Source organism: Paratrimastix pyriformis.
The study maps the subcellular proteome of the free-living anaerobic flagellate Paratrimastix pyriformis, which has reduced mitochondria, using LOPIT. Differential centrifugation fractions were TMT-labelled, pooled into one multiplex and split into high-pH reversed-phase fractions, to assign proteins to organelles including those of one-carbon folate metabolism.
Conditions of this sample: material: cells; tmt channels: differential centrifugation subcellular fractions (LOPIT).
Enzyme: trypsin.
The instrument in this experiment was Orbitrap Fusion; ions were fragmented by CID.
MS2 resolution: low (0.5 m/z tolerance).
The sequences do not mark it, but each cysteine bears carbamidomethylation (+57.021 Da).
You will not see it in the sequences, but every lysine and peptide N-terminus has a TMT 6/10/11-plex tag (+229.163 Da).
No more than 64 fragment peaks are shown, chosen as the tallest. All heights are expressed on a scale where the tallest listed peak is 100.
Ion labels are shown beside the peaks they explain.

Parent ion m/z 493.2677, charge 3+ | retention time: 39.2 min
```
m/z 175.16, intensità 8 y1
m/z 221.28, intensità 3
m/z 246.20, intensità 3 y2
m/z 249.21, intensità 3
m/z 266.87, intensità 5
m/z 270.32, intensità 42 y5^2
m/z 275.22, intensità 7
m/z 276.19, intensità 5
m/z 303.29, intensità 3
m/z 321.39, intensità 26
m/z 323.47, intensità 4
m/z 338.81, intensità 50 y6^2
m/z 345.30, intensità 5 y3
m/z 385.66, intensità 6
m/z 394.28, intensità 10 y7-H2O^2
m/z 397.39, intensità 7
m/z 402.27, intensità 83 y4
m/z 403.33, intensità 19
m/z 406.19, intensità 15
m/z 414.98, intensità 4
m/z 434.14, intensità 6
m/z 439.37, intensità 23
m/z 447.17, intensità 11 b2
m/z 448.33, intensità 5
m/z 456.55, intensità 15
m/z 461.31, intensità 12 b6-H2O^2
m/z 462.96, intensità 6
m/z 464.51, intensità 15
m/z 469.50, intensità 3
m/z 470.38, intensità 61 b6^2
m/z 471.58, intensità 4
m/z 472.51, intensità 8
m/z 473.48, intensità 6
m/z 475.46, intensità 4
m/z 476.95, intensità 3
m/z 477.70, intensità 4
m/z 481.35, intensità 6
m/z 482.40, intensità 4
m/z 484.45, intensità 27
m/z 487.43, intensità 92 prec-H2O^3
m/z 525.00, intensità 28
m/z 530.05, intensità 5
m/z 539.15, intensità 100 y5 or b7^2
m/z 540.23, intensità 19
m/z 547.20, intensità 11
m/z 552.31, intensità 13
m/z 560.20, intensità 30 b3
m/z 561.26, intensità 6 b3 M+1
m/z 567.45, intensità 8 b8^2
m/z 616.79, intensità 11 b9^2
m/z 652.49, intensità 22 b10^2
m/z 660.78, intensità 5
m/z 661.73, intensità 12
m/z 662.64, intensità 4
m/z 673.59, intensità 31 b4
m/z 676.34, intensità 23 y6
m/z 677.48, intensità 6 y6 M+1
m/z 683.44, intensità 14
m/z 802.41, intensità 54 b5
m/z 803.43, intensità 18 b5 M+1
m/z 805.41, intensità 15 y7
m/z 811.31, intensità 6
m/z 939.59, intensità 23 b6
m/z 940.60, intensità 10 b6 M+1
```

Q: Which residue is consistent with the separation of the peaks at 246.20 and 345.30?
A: With a residue mass of 99.07, valine (V) matches the gap of 99.10.

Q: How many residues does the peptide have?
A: The peptide has 11 residues.

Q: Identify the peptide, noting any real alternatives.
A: GCLIEHHGVAR 99%

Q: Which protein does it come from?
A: Linear gramicidin synthase subunit C (PAPYR_2616, A0ABQ8UQN4), residues 6723 to 6733; it is shared, with other genes numbering 1.

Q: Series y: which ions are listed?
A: y1, y2, y3, y4, y5, y6 and y7.